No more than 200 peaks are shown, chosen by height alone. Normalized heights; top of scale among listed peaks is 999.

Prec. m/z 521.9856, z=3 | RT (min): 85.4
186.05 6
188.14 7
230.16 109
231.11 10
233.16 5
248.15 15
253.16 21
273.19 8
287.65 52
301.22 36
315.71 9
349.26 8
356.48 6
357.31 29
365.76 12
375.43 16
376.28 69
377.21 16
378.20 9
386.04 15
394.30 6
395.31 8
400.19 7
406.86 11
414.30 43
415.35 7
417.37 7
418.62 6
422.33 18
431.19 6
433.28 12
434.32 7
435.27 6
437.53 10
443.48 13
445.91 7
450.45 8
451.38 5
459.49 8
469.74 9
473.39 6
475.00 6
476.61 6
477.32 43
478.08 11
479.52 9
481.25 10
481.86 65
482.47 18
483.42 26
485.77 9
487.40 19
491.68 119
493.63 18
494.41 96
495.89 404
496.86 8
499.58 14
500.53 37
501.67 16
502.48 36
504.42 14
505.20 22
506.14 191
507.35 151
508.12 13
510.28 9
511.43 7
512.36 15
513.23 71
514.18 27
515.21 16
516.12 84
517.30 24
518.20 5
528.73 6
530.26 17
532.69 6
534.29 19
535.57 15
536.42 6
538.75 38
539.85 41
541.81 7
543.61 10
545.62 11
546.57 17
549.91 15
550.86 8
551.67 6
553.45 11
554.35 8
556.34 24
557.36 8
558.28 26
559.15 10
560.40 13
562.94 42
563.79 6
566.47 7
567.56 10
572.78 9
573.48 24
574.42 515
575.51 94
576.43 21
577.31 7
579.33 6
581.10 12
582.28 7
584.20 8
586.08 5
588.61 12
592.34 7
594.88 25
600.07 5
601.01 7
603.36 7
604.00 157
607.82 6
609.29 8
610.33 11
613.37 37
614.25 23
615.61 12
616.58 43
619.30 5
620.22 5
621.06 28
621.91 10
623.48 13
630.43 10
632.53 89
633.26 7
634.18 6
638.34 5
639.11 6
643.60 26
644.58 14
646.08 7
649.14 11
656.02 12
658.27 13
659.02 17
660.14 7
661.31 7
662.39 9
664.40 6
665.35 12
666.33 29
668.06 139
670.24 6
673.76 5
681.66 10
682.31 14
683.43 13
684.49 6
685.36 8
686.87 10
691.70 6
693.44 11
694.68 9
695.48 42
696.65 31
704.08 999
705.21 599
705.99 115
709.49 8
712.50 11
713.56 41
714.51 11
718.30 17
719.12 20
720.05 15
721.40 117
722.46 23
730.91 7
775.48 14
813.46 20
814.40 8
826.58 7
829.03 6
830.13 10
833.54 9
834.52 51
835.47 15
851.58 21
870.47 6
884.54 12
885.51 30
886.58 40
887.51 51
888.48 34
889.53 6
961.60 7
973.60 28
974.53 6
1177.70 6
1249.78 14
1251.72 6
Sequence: (+229.16)-AIC(+57.02)FLRPTK(+229.16) (very strong, 99%)
Modified residues: a TMT 6/10/11-plex tag on the N-terminus, carbamidomethylation on C3 and a TMT 6/10/11-plex tag on K9 | Molecular formula: C66[13C]8H124N16[15N]2O16S | Precursor mass error: -1.5 ppm | Backbone bonds with an ion: 7 of 8 | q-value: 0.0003 | Protein match: Vacuolar protein sorting-associated protein 45 (VPS45, Q9NRW7) | Protein positions: 68-76 | Precursor neutral mass: 1562.935 Da
Annotated peaks: 301.22 b1, 376.28 y1, 377.21 y1 M+1, 414.30 b2, 415.35 b2 M+1, 477.32 y2, 495.89 y6++ or b6++, 516.12 precursor-H2O+++, 574.42 y3, 575.51 y3 M+1, 594.88 b8++, 632.53 y8++, 721.40 b4, 722.46 b4 M+1, 834.52 b5, 835.47 b5 M+1

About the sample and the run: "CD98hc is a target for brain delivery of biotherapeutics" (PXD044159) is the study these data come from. Species of origin: Homo sapiens. For digestion, trypsin was used. Run on Orbitrap Fusion, fragmented with CID. Fragment tolerance: 0.5 m/z.